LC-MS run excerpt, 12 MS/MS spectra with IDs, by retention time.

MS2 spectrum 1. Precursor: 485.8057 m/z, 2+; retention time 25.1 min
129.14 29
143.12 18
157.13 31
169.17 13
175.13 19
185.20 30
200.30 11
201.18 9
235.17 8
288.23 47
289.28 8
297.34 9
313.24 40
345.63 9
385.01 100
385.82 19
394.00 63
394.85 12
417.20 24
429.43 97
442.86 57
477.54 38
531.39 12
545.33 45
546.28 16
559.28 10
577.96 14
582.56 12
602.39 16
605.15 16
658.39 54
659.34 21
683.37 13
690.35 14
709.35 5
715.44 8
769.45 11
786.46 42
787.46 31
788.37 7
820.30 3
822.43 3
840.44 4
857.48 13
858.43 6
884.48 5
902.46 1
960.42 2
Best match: LAQLKELR
Reliability: confident
Close rivals: none in contention
Modified residues: none
Chemical formula: C43H79N13O12
Precursor mass error: -0.3 ppm
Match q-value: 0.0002
Fragment ions:
157.13 a2 or y1-H2O
175.13 y1
185.20 b2
288.23 y2
313.24 b3
394.00 y6++
417.20 y3
429.43 y7++
545.33 y4
546.28 y4 iso1
658.39 y5
659.34 y5 iso1
683.37 b6
769.45 y6-NH3
786.46 y6
840.44 y7-NH3
857.48 y7
858.43 y7 iso1

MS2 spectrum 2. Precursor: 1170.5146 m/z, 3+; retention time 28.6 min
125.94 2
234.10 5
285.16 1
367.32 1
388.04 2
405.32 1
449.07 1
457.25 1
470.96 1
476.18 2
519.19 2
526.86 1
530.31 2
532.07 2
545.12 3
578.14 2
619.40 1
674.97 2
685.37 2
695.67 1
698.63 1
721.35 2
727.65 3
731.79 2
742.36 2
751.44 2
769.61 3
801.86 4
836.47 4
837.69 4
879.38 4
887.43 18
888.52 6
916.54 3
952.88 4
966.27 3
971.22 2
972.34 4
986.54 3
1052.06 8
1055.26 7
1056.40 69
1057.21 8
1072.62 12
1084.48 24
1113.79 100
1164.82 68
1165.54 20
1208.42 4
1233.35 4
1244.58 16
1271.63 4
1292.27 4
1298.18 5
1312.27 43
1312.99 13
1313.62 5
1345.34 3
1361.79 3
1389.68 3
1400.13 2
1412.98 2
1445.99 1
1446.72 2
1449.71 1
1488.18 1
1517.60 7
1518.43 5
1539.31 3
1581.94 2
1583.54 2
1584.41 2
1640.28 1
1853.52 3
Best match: SSEEGSRSSDDSWGRGSHGTSSSEAVPGQEELSK
Reliability: probable
Close rivals: none in contention
Modified residues: none
Chemical formula: C139H217N45O62
Precursor mass error: +0.3 ppm
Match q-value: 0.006
Fragment ions:
234.10 y2
476.18 y4
879.38 a9
887.43 y8
888.52 y8 iso1
952.88 b18++
986.54 y9
1055.26 b31+++
1164.82 parent-H2O+++
1244.58 y24++
1312.27 b26++
1517.60 b30++
1539.31 y30++

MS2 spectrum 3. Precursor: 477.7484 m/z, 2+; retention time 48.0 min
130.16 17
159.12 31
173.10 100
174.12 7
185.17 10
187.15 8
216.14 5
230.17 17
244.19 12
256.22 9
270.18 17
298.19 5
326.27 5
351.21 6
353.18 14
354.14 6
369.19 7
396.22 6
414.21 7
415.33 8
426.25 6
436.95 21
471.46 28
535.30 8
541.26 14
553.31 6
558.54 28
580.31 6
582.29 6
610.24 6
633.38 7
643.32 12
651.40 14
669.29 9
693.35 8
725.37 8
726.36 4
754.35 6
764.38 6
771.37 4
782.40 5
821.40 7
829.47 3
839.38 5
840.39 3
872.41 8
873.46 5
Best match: TGAPSPASLGP
Reliability: confident
Close rivals: none in contention
Modified residues: none
Chemical formula: C41H67N11O15
Precursor mass error: +0.5 ppm
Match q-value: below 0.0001
Fragment ions:
159.12 b2
173.10 y2
230.17 b3
396.22 b5-H2O
414.21 b5
426.25 y5-H2O
541.26 y6
582.29 b7
610.24 y7-H2O
651.40 b8-H2O
669.29 b8
725.37 y8
726.36 y8 iso1
764.38 b9-H2O
782.40 b9
821.40 b10-H2O
839.38 b10
840.39 b10 iso1

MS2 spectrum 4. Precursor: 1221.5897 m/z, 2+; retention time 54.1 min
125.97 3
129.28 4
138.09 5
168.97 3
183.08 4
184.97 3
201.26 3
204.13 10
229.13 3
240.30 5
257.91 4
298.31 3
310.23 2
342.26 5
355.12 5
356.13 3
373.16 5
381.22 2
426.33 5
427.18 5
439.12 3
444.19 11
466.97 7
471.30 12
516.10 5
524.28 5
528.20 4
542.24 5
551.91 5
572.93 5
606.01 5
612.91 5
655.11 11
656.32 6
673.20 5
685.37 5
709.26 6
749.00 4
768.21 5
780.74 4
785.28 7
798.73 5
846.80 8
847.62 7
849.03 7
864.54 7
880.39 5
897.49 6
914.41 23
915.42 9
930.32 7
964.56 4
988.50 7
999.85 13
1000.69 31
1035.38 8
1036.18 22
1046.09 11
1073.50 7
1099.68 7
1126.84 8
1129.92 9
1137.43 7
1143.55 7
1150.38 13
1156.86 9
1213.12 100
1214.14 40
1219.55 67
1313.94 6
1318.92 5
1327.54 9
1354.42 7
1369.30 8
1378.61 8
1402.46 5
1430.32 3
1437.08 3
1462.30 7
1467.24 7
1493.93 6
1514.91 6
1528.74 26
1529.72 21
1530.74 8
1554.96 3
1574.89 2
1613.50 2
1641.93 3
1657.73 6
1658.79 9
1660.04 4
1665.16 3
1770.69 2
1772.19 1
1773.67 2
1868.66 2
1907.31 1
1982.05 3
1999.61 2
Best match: QEDAPMIEPLVPEETKQSSGEK
Reliability: probable
Close rivals: none in contention
Modified residues: none
Chemical formula: C103H168N26O40S
Precursor mass error: +0.7 ppm
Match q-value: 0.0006
Fragment ions:
355.12 b3-H2O
373.16 b3
426.33 b4-H2O
427.18 b4-NH3
444.19 b4
524.28 b5-NH3
655.11 b6-NH3
768.21 b7-NH3
785.28 b7
864.54 y8
897.49 b8-NH3
914.41 b8
915.42 b8 iso1
999.85 y18++
1219.55 y11
1528.74 y14
1529.72 y14 iso1
1657.73 y15
1982.05 y18-NH3

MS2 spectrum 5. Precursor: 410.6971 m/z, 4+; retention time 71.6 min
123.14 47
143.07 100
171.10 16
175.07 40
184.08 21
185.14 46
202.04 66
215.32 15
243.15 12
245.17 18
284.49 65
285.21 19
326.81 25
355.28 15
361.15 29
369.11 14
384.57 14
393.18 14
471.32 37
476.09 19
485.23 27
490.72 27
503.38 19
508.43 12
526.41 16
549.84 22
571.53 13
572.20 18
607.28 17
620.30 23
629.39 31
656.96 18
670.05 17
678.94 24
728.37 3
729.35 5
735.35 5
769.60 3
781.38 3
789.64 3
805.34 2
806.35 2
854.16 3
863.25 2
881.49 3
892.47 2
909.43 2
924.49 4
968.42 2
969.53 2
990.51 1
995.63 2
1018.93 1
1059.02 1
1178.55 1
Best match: LGEENQGQLGNESHK
Reliability: probable
Close rivals: none in contention
Modified residues: none
Chemical formula: C66H106N22O27
Precursor mass error: -0.3 ppm
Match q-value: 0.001
Fragment ions:
143.07 a2
171.10 b2
215.32 b4++
284.49 y2
393.18 y7++
485.23 y9++ or b9++
490.72 y13+++
670.05 b13-H2O++
678.94 b13++
728.37 b7
735.35 y13++

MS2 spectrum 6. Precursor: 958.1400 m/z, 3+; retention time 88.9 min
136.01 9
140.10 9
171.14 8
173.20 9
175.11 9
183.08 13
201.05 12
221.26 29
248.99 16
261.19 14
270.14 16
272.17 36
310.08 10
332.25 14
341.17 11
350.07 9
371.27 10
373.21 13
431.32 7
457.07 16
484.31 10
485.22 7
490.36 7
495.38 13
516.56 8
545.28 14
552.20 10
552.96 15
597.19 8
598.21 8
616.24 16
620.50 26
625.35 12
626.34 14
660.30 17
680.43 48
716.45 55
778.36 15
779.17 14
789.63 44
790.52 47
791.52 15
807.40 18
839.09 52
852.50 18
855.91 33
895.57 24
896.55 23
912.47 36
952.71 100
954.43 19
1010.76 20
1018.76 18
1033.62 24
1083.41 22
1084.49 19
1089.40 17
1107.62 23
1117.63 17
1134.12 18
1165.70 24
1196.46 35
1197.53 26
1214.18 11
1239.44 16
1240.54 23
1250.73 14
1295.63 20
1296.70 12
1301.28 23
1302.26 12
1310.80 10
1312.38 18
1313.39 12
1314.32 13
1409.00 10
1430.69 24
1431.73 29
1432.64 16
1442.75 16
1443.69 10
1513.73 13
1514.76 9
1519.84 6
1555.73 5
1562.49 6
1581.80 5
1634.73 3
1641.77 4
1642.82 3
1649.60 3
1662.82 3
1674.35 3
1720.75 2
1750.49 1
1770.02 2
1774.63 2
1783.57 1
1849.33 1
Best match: RDPQELLHNQQAFVIEFFDGDTPR
Reliability: confident
Close rivals: none in contention
Modified residues: none
Chemical formula: C128H190N36O40
Precursor mass error: +1.4 ppm
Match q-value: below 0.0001
Fragment ions:
175.11 y1
272.17 y2 or b2
341.17 a3
373.21 y3
495.38 b8++
545.28 y5
552.20 b9++
616.24 b10++
626.34 b5
660.30 y6
680.43 b11++
789.63 b13++
807.40 y7
839.09 b14++
852.50 b7
895.57 b15++
954.43 y8
1033.62 b17++
1083.41 y9
1084.49 y9 iso1
1196.46 y10
1197.53 y10 iso1
1250.73 b21++
1295.63 y11
1296.70 y11 iso1
1301.28 y22++ or b22++
1430.69 b12
1442.75 y12
1443.69 y12 iso1
1513.73 y13
1514.76 y13 iso1
1641.77 y14
1642.82 y14 iso1

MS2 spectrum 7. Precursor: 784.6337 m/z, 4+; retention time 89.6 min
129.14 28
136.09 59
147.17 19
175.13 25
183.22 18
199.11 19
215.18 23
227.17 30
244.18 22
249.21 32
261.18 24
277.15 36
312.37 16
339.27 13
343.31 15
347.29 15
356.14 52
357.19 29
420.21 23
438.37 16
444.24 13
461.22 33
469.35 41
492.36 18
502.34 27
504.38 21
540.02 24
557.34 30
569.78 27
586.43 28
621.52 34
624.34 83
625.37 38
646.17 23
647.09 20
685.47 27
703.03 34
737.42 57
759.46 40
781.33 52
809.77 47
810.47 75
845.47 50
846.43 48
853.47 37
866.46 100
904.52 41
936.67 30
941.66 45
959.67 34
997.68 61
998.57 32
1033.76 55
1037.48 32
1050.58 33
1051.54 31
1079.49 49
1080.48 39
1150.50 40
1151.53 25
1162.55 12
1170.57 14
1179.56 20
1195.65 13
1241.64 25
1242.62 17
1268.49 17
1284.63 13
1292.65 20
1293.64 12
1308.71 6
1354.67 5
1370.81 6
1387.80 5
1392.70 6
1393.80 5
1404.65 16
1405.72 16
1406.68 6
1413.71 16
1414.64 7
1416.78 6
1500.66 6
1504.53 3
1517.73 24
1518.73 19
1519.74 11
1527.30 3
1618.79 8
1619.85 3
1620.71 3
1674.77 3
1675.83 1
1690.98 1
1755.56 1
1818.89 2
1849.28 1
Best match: KDVDVQIDQEAYLPEEIAGGVEIYNGDR
Reliability: confident
Close rivals: none in contention
Modified residues: none
Chemical formula: C136H211N35O50
Precursor mass error: +0.4 ppm
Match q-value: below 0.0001
Fragment ions:
136.09 Imm-Y
175.13 y1
227.17 b2-NH3
244.18 b2
343.31 b3 or b6++
347.29 y3
444.24 y4-NH3
461.22 y4
557.34 b5
621.52 b11++
624.34 y5
625.37 y5 iso1
685.47 b6
703.03 b12++
737.42 y6
759.46 b13++
809.77 y15++
866.46 y7
1079.49 y10
1080.48 y10 iso1
1150.50 y11
1151.53 y11 iso1
1170.57 b10
1241.64 b11
1242.62 b11 iso1
1387.80 b12-NH3
1392.70 y13
1393.80 y13 iso1
1404.65 b12
1405.72 b12 iso1
1500.66 b13-NH3
1504.53 y27++
1517.73 b13
1518.73 b13 iso1
1618.79 y15
1619.85 y15 iso1

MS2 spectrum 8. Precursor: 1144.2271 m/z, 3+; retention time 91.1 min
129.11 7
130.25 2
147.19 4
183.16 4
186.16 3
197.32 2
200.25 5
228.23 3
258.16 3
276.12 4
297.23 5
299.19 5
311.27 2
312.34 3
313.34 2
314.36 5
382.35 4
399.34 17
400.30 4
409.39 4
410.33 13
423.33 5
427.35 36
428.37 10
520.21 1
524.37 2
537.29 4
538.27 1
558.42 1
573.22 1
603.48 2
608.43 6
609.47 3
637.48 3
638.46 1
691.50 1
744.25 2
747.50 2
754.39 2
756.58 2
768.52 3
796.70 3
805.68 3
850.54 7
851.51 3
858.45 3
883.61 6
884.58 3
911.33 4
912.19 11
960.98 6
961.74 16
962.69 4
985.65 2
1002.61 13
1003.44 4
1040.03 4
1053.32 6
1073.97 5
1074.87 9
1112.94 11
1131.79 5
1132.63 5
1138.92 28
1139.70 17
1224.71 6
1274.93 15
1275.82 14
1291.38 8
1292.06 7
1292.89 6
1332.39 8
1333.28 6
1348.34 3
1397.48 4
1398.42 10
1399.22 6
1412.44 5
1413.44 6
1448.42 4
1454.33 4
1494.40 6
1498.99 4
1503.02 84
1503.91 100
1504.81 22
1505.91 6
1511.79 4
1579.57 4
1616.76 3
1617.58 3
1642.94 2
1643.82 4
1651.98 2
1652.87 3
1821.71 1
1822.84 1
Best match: KANIPIMDTGENPEVPFPRDMIDLEANFEK
Reliability: confident
Close rivals: none in contention
Modified residues: none
Chemical formula: C151H236N38O49S2
Precursor mass error: +0.3 ppm
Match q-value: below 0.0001
Fragment ions:
147.19 y1
183.16 b2-NH3
200.25 b2
258.16 y2-H2O
276.12 y2
297.23 b3-NH3
314.36 b3
399.34 a4
409.39 b4-H2O
410.33 b4-NH3
423.33 y3
427.35 b4
428.37 b4 iso1
524.37 b5
537.29 y4
538.27 y4 iso1
608.43 y5
609.47 y5 iso1
637.48 b6
638.46 b6 iso1
768.52 b7
805.68 b15++
850.54 y7
851.51 y7 iso1
883.61 b8
884.58 b8 iso1
960.98 y16++
1002.61 y26+++
1274.93 y22++
1291.38 b23++
1332.39 y23++
1412.44 b25++
1454.33 y25++
1503.02 y26++
1651.98 y29++

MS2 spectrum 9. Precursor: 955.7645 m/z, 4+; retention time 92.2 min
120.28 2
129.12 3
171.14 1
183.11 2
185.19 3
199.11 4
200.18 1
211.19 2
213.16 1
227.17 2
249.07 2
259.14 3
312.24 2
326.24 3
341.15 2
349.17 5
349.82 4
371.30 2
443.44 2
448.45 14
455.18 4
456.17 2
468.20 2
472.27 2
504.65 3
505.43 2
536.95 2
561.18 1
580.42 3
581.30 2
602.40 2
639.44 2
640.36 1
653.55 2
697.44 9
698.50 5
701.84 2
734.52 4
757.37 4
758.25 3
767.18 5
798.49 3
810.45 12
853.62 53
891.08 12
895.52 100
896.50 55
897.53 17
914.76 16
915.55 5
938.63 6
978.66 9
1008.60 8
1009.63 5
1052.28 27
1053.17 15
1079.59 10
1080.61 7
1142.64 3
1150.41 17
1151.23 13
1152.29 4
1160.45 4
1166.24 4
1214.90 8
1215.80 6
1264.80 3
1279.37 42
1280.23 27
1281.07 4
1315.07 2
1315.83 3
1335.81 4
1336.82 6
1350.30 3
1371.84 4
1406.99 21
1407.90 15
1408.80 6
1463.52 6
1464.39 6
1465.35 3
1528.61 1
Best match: SKPRPQSYQSPSGLLITDFPVEELAALPTPQTPVR
Reliability: confident
Close rivals: none in contention
Modified residues: none
Chemical formula: C172H275N45O53
Precursor mass error: +2.1 ppm
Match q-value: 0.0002
Fragment ions:
199.11 b2-NH3
349.17 y6++
371.30 y3
448.45 y8++
455.18 y4-NH3
456.17 y4-NH3 iso1
472.27 y4
580.42 b10++
697.44 y6
698.50 y6 iso1
757.37 b14++
798.49 y7
810.45 b22+++
891.08 b24+++
895.52 y8
896.50 y8 iso1
914.76 b25+++
978.66 b18++
1008.60 y9
1009.63 y9 iso1
1052.28 b19++
1079.59 y10
1080.61 y10 iso1
1142.64 b10-NH3
1150.41 b21++
1214.90 b22++
1279.37 b23++
1335.81 b24++
1406.99 b26++
1463.52 b27++

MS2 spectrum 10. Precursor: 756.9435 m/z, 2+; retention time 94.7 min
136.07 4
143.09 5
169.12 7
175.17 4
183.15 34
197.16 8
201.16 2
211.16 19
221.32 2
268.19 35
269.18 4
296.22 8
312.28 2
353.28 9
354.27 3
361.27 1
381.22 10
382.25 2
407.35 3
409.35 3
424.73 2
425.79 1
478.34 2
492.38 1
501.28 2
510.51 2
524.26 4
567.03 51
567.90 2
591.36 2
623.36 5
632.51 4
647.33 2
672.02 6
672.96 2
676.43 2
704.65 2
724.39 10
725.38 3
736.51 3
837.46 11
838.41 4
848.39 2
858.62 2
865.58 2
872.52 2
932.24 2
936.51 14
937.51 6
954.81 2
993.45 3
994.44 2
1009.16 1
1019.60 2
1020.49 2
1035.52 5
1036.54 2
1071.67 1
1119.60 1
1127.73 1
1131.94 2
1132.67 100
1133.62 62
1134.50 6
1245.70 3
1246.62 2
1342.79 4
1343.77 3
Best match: GLPRRLAATVATMR
Reliability: probable
Close rivals: none in contention
Modified residues: none
Chemical formula: C64H117N23O17S
Precursor mass error: +0.4 ppm
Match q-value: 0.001
Fragment ions:
143.09 a2
175.17 y1
268.19 b3
623.36 y11++
672.02 y12++
736.51 a7
936.51 b9
937.51 b9 iso1
1035.52 b10
1036.54 b10 iso1
1245.70 y11
1246.62 y11 iso1
1342.79 y12
1343.77 y12 iso1

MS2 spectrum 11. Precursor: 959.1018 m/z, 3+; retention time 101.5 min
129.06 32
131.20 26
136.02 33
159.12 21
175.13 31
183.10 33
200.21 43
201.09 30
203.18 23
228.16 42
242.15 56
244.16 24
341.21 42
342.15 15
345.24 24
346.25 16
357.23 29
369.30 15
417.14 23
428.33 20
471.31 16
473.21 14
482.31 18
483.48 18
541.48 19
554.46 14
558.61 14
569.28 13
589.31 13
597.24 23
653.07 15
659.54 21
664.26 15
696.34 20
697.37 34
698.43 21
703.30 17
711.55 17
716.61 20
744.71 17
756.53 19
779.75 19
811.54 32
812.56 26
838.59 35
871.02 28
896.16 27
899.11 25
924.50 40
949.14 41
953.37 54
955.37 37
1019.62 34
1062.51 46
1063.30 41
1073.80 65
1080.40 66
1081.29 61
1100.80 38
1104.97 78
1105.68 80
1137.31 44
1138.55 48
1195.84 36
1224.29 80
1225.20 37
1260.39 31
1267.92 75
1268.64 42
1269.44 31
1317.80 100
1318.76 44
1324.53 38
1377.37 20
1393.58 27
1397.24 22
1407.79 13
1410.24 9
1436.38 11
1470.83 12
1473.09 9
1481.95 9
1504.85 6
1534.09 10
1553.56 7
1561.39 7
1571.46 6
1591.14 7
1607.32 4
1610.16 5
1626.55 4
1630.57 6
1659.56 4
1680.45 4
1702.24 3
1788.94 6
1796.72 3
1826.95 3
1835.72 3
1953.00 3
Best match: IQDMDFTDLGEEDDIDVLDVDLGHR
Reliability: confident
Close rivals: none in contention
Modified residues: none
Chemical formula: C121H187N31O48S
Precursor mass error: -1.0 ppm
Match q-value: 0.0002
Fragment ions:
175.13 y1
242.15 b2
357.23 b3
369.30 y3
471.31 b4-NH3
482.31 y4
597.24 y5
696.34 y6
811.54 y7
899.11 y16++
924.50 y8
953.37 parent-H2O+++
955.37 y17++
1137.31 y20++
1138.55 y10
1260.39 y22++
1317.80 y23++
1481.95 y13
1796.72 y16
1835.72 b16-NH3

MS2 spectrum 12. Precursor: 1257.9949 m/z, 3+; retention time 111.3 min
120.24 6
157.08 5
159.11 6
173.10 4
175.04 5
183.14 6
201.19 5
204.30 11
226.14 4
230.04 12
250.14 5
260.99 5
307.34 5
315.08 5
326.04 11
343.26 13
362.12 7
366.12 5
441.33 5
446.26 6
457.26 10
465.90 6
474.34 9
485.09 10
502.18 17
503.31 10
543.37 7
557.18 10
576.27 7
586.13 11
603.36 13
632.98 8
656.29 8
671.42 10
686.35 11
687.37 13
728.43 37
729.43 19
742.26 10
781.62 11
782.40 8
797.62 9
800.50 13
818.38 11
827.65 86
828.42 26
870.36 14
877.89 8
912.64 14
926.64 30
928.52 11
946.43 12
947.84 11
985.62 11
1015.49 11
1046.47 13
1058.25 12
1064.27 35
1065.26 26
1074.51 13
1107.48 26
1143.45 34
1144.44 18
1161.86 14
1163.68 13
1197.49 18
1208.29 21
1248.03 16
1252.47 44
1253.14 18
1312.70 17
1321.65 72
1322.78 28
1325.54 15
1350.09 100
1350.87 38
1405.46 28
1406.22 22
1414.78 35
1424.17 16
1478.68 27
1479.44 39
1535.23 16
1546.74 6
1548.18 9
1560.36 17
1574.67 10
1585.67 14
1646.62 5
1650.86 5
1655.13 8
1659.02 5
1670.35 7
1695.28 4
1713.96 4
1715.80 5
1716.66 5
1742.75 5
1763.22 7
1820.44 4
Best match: QTIMETLEQGPMQASPNYVPIFKEIVVPSLNVAK
Reliability: confident
Close rivals: none in contention
Modified residues: none
Chemical formula: C170H275N41O51S2
Precursor mass error: +0.0 ppm
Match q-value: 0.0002
Fragment ions:
120.24 Imm-F
159.11 y3++
201.19 y2-NH3
230.04 b2
343.26 b3
446.26 a4
457.26 b4-NH3
474.34 b4
603.36 b5
686.35 b6-H2O
687.37 b6-NH3
728.43 y7
729.43 y7 iso1
800.50 b7-NH3
827.65 y8
926.64 y9
928.52 b8-H2O
946.43 b8
1015.49 y18++
1064.27 y19++
1074.51 b9
1143.45 y21++
1252.47 parent-H2O+++
1321.65 y24++
1350.09 y25++
1414.78 b25-H2O++
1424.17 b25++
1478.68 y27++
1535.23 y28++
1585.67 y29++
1715.80 y31++
1742.75 b16
1763.22 y32-H2O++

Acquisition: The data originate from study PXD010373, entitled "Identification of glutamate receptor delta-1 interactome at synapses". Organism(s): Mus musculus. Conditions of this sample: strain: Swiss; material: brain synaptic membrane fraction; time: postnatal day 15; extract: immunoprecipitation, on-bead tryptic digest. Cleavage enzyme: trypsin. How were the spectra acquired? On Orbitrap Fusion Lumos, using HCD. Low-resolution MS/MS; allow 0.5 m/z on fragment masses.